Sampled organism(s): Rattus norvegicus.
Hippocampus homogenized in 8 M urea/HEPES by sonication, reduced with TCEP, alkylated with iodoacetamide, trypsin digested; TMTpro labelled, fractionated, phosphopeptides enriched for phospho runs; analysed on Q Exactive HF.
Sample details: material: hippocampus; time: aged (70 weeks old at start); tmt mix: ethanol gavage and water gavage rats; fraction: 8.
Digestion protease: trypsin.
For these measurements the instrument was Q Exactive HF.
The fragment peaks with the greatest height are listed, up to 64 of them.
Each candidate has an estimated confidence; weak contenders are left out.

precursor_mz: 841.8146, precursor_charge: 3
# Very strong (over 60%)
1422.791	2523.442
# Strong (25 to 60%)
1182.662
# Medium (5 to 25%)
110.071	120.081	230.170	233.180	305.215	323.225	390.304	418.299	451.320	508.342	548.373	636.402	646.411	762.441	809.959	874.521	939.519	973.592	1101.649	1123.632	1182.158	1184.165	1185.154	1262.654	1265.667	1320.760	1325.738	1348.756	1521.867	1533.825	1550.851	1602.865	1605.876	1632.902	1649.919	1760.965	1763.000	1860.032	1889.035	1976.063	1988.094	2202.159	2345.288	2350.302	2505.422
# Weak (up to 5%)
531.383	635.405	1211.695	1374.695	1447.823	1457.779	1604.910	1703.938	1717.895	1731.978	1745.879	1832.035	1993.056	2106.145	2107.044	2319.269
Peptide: none found
Neutral mass: 2522.422 Da